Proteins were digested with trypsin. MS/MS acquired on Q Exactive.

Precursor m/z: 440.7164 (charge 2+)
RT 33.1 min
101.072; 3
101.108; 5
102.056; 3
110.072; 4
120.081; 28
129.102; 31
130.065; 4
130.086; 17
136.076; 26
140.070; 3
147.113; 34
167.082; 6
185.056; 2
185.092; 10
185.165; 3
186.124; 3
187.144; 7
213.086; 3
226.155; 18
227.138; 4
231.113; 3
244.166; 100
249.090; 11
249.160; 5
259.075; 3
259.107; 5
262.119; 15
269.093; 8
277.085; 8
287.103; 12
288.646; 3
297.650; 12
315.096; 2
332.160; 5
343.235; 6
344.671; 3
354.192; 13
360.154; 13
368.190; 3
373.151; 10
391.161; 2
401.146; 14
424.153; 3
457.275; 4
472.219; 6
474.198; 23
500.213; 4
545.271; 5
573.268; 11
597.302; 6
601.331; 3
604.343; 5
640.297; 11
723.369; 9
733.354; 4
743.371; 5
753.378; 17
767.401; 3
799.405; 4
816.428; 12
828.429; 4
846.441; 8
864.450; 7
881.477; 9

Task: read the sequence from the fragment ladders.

The precursor at m/z 440.7164 with charge 2+ has a neutral mass of 879.418 Da.

From the C-terminus, the y series, with water plus one proton (19.018) as its origin:
y1 147.113: +128.095 = K
y2 244.166: +97.053 = P
y3 343.235: +99.069 = V
y4 457.275: +114.040 = N
y5 604.343: +147.068 = F
Mass difference, last y ion to MH+: 276.08 = possibly E + M(+15.99)

We read the b series from the N-terminus, starting from a proton (1.007):
b2 277.085: +276.078 = possibly E + M(+15.99)
b3 424.153: +147.068 = F

Together the steps give <276.078>FNVPK, with each open stretch written as its mass.

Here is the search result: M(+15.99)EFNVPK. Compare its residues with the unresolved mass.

276.078 Da is M(+15.99)E, whose residues add up to 276.078.
Calculated mass 879.416 Da; observed 879.418 Da.

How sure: high
Peak labels: 101.108 Imm-K | 102.056 Imm-E | 120.081 Imm-F | 129.102 y1-H2O | 130.086 y1-NH3 | 147.113 y1 | 213.086 b2-CH4SO | 226.155 y2-H2O | 227.138 y2-NH3 | 244.166 y2 | 249.090 a2 | 259.075 b2-H2O | 277.085 b2 | 343.235 y3 | 360.154 b3-CH4SO | 373.151 internal EFN-H2O | 391.161 internal EFN | 424.153 b3 | 457.275 y4 | 474.198 b4-CH4SO | 573.268 b5-CH4SO | 604.343 y5